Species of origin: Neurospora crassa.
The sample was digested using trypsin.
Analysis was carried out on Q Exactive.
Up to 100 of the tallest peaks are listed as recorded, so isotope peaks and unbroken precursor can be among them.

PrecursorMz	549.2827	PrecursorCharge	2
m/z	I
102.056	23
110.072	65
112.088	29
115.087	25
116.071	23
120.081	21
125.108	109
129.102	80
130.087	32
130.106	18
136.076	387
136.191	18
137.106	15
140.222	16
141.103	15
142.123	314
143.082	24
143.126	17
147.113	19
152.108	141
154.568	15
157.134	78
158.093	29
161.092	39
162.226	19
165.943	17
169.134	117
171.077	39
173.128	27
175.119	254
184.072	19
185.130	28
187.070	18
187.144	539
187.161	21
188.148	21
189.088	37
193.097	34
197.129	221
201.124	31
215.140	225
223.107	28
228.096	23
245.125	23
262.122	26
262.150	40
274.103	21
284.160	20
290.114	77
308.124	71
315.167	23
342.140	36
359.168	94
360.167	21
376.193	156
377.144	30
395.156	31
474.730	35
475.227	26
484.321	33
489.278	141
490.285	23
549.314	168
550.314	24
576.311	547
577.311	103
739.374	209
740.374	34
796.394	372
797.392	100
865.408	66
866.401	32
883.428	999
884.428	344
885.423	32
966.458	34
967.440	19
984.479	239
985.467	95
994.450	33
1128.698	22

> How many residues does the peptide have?
Number of residues: 10.

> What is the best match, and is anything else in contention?
#1 LTSGYSINSR (confidence 99%)

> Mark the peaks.
112.088 R-NH3 immonium; 136.076 Y immonium; 158.093 y1-NH3; 161.092 int(TS-CO); 171.077 int(TS-H2O); 173.128 int(SI-CO); 175.119 y1; 187.144 a2; 188.148 a2 isotope; 189.088 int(TS); 197.129 b2-H2O; 201.124 int(SI); 215.140 b2; 245.125 y2-NH3; 262.150 y2; 284.160 b3-H2O; 290.114 int(SGY-H2O); 308.124 int(SGY); 315.167 int(SIN); 359.168 y3-NH3; 376.193 y3; 395.156 int(SGYS); 489.278 y4; 490.285 y4 isotope; 576.311 y5; 577.311 y5 isotope; 739.374 y6; 740.374 y6 isotope; 796.394 y7; 797.392 y7 isotope; 883.428 y8; 884.428 y8 isotope; 966.458 y9-H2O; 967.440 y9-NH3; 984.479 y9

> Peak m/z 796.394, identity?
The peak at m/z 796.394 belongs to y7, i.e. the last 7 residues (GYSINSR), charge 1+.

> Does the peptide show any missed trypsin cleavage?
None were missed.